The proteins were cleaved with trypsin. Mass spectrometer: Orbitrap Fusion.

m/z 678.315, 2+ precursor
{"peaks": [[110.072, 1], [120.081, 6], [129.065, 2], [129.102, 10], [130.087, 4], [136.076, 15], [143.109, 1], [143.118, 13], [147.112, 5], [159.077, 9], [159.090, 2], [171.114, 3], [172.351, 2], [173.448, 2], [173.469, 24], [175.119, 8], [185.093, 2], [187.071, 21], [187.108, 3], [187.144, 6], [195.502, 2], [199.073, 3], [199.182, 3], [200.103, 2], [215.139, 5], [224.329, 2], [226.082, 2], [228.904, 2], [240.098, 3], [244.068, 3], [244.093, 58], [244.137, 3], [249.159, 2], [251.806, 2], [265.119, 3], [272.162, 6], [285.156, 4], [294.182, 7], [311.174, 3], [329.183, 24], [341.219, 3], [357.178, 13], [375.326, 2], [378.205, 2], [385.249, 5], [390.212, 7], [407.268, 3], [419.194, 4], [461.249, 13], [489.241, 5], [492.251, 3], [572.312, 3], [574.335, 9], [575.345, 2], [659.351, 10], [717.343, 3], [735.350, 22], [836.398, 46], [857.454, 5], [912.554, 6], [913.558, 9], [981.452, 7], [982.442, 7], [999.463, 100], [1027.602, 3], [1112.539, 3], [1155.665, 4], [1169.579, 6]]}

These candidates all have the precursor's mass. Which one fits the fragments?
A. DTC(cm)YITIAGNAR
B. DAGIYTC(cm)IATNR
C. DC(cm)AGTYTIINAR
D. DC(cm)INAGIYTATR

Pick B, DAGIYTC(cm)IATNR. b and y ions with a match: 1 for A, 12 for B, 1 for C and 1 for D.

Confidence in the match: high
Annotation:
mz,ion
175.119,y1
390.212,y3
461.249,y4
574.335,y5
735.350,y6
836.398,y7
999.463,y8
1112.539,y9
1169.579,y10
187.071,b2
244.093,b3
357.178,b4
717.343,y6-H2O
981.452,y8-H2O
982.442,y8-NH3
226.082,b3-H2O
159.077,a2
329.183,a4
129.065,int AG
143.118,int GI-CO
171.114,int GI
265.119,int YT
378.205,int IYT
136.076,Imm-Y